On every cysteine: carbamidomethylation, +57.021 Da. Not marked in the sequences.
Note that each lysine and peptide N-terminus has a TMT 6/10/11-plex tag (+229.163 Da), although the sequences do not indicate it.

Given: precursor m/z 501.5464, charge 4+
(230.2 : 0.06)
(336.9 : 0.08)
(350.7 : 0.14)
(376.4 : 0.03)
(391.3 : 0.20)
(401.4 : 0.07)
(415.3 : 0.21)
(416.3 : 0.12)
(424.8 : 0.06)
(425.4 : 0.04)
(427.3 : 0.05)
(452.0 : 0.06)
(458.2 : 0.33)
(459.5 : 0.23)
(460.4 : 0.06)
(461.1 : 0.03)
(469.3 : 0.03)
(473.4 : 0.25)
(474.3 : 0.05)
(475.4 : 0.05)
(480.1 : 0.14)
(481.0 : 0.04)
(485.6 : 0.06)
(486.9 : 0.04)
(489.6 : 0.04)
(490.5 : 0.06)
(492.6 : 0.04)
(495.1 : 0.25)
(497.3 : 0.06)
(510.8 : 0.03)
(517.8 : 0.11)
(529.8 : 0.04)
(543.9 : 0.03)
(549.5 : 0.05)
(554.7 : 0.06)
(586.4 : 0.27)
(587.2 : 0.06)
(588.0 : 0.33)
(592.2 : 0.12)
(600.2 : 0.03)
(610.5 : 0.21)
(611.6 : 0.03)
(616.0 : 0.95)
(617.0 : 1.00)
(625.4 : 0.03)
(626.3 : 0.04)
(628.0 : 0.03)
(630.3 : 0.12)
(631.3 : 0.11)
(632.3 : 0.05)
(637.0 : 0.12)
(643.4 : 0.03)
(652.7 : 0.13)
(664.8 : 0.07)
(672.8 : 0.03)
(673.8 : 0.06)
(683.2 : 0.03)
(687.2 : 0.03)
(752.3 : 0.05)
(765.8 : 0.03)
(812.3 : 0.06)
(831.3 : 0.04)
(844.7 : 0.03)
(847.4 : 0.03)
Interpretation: NRAEEWASKPK (very strong, 99%)
Modifications: only the fixed ones; Monoisotopic mass: 2002.1568 Da; Error: -0.2 ppm; Matched intensity: 22%; Bond coverage: 6 of 10; Source protein: Probable E3 ubiquitin-protein ligase IRF2BPL (IRF2BPL, Q9H1B7); Residues: 363-373; Organism: Homo sapiens; Order taken from the database: N1-E4, S8-K9
Peak identities:
(230.2 : 0.06) = n/a
(336.9 : 0.08) = n/a
(350.7 : 0.14) = b4^2
(376.4 : 0.03) = y1
(391.3 : 0.20) = n/a
(401.4 : 0.07) = n/a
(415.3 : 0.21) = b5^2
(416.3 : 0.12) = n/a
(424.8 : 0.06) = n/a
(425.4 : 0.04) = n/a
(427.3 : 0.05) = n/a
(452.0 : 0.06) = n/a
(458.2 : 0.33) = n/a
(459.5 : 0.23) = y4^2
(460.4 : 0.06) = n/a
(461.1 : 0.03) = n/a
(469.3 : 0.03) = n/a
(473.4 : 0.25) = y2
(474.3 : 0.05) = y2 M+1
(475.4 : 0.05) = n/a
(480.1 : 0.14) = n/a
(481.0 : 0.04) = n/a
(485.6 : 0.06) = n/a
(486.9 : 0.04) = n/a
(489.6 : 0.04) = n/a
(490.5 : 0.06) = n/a
(492.6 : 0.04) = n/a
(495.1 : 0.25) = y5^2
(497.3 : 0.06) = n/a
(510.8 : 0.03) = n/a
(517.8 : 0.11) = n/a
(529.8 : 0.04) = n/a
(543.9 : 0.03) = n/a
(549.5 : 0.05) = n/a
(554.7 : 0.06) = n/a
(586.4 : 0.27) = n/a
(587.2 : 0.06) = n/a
(588.0 : 0.33) = y6^2
(592.2 : 0.12) = n/a
(600.2 : 0.03) = n/a
(610.5 : 0.21) = n/a
(611.6 : 0.03) = n/a
(616.0 : 0.95) = n/a
(617.0 : 1.00) = n/a
(625.4 : 0.03) = n/a
(626.3 : 0.04) = n/a
(628.0 : 0.03) = n/a
(630.3 : 0.12) = n/a
(631.3 : 0.11) = n/a
(632.3 : 0.05) = n/a
(637.0 : 0.12) = n/a
(643.4 : 0.03) = n/a
(652.7 : 0.13) = y7^2
(664.8 : 0.07) = n/a
(672.8 : 0.03) = n/a
(673.8 : 0.06) = n/a
(683.2 : 0.03) = n/a
(687.2 : 0.03) = n/a
(752.3 : 0.05) = n/a
(765.8 : 0.03) = n/a
(812.3 : 0.06) = n/a
(831.3 : 0.04) = n/a
(844.7 : 0.03) = n/a
(847.4 : 0.03) = n/a

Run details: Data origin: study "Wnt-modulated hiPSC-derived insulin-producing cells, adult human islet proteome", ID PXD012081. Source organism: Homo sapiens. Sample conditions: run type: fraction series; material: hiPSC-derived pancreatic endocrine cells and adult pancreatic islets (mixed in TMT pool); extract: basic pH reversed-phase peptide fraction. The protease here was trypsin. Instrument and fragmentation method: Orbitrap Fusion, CID. Fragment tolerance: 0.5 m/z.